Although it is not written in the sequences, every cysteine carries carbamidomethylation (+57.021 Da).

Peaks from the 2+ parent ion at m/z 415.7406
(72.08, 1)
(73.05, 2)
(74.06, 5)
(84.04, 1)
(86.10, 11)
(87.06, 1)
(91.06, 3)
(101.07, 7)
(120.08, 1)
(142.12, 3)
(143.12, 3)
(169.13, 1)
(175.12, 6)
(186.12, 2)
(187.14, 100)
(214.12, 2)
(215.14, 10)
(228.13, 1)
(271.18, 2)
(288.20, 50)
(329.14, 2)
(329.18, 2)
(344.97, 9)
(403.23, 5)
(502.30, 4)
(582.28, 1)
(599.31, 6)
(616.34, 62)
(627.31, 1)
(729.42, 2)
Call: TINVDIR
Confidence: high
PTMs: none
Molecular formula: C35H63N11O12
Monoisotopic mass: 829.4658 Da
Precursor error: +1.1 ppm
Bonds covered: 6 of 6
Order not shown by the fragments: none
Fragment ions:
187.14	a2
616.34	y5
288.20	y2
86.10	immonium L/I
215.14	b2
175.12	y1
599.31	y5-NH3
74.06	a1
403.23	y3
502.30	y4
186.12	int. NV-CO
329.14	int. NVD
214.12	int. NV
271.18	y2-NH3
729.42	y6
329.18	b3
87.06	immonium N
228.13	int. IN
72.08	immonium V

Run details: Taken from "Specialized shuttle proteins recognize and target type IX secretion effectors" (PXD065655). The sample was taken from Flavobacterium johnsoniae. The enzyme used for digestion was trypsin. The mass spectrometer was Q Exactive Plus. The software merged each recognised isotope cluster into one peak at charge 1.